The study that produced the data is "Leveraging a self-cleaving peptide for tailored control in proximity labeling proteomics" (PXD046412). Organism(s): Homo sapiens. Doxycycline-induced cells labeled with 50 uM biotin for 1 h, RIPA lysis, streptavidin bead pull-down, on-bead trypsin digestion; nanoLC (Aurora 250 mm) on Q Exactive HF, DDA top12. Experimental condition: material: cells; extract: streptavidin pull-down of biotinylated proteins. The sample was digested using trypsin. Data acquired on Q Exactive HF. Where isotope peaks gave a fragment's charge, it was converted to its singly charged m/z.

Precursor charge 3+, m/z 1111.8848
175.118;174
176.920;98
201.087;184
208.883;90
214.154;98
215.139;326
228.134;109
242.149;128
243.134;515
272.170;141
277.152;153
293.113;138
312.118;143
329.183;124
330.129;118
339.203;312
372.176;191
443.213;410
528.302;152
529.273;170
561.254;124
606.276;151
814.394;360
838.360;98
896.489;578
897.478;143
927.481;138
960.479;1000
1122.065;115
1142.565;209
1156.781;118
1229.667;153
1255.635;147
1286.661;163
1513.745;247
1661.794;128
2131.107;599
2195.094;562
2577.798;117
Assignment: LEEALYEYQPLQIETYGPHVPELEM[Oxidation]LGR
Certainty: 90%
Modified residues: oxidation on M25
Chemical formula: C151H229N35O48S
Calculated mass: 3332.6275 Da
Mass error: +1.5 ppm
Matched intensity: 53%
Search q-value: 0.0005
Observed mass: 3332.633 Da
Order taken from the database: L1-E2, L5-Q9, P10-T15, Y16-V20, P21-G27
Interpreted peaks: 175.118 [y1], 215.139 [a2], 243.134 [b2], 312.118 [int. EEA-18], 330.129 [int. EEA], 339.203 [int. QPL], 372.176 [b3], 443.213 [b4], 960.479 [y8], 1229.667 [y11-64], 1513.745 [y13], 2131.107 [y19-64], 2195.094 [y19]